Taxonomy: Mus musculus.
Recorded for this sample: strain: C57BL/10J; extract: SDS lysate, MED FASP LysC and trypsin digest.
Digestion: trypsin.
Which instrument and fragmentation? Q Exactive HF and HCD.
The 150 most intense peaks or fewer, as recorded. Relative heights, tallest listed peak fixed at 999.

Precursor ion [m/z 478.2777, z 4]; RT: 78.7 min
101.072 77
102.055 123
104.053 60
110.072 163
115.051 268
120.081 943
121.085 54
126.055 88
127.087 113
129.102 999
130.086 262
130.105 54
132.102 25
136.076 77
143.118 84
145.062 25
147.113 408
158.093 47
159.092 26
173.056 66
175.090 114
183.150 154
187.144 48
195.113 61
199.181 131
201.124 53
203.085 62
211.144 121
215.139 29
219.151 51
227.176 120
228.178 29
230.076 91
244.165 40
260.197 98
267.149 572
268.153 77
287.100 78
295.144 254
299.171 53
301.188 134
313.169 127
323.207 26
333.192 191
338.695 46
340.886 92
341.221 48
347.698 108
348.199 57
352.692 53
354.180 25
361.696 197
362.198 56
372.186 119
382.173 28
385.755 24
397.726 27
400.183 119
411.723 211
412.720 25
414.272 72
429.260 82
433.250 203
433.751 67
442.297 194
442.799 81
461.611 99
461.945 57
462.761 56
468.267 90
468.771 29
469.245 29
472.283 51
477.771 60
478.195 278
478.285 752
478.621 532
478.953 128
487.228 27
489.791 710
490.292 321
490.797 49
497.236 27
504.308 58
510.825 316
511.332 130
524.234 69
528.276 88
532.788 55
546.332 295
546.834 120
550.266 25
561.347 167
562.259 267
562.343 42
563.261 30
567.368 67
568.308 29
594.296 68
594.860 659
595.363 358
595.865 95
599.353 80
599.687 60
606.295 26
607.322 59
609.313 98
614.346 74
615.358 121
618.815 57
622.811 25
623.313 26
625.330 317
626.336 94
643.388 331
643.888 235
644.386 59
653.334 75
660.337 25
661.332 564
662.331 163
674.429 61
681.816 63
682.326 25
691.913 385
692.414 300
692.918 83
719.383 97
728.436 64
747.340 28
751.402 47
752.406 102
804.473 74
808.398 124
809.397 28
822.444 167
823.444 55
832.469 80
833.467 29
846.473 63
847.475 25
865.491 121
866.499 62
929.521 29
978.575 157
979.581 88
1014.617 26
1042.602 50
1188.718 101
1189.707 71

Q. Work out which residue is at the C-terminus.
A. The residue is lysine (K).

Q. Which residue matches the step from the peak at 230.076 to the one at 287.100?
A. gap=57.024; residue=glycine (G); residue mass=57.021

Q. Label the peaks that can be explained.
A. b2 at 115.05 | F immonium at 120.08 | F immonium iso1 at 121.09 | y1-H2O at 129.10 | y1-NH3 at 130.09 | y1-H2O iso1 at 130.11 | int GD-CO at 145.06 | y1 at 147.11 | int GD at 173.06 | int PI-CO at 183.15 | int PP at 195.11 | int II-CO at 199.18 | int SL at 201.12 | int PI at 211.14 | int II at 227.18 | int II iso1 at 228.18 | b3 at 230.08 | y2 at 260.20 | b4 at 287.10 | b7++ at 313.17 | int KPP at 323.21 | b8-H2O++ at 352.69 | b8++ at 361.70 | b8++ iso1 at 362.20 | a5 at 372.19 | b5-H2O at 382.17 | b5 at 400.18 | y12+++ at 429.26 | y8++ at 433.25 | y8++ iso1 at 433.75 | y13+++ at 461.61 | y13+++ iso1 at 461.95 | y9++ at 489.79 | y9++ iso1 at 490.29 | y9++ iso2 at 490.80 | y14+++ at 504.31 | b6 at 528.28 | y10++ at 546.33 | y10++ iso1 at 546.83 | y11++ at 594.86 | y11++ iso1 at 595.36 | y11++ iso2 at 595.87 | y17+++ at 599.35 | y17+++ iso1 at 599.69 | b7-H2O at 607.32 | b7 at 625.33 | b7 iso1 at 626.34 | y12++ at 643.39 | y12++ iso1 at 643.89 | y12++ iso2 at 644.39 | y13++ at 691.91 | y13++ iso1 at 692.41 | y13++ iso2 at 692.92 | y8 at 865.49 | y8 iso1 at 866.50 | y9 at 978.58 | y9 iso1 at 979.58 | y11 at 1188.72

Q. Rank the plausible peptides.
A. GGDGIKPPPIIGRFGTSLK [firm]
Probable second peptide in the scan: HVRVMAGALEGDIFIGPK (4+), giving y2 at 244.17 | y3 at 301.19 | y4 at 414.27 | y6 at 674.43 | b7 at 751.40 | b8 at 822.44 | y8 at 846.47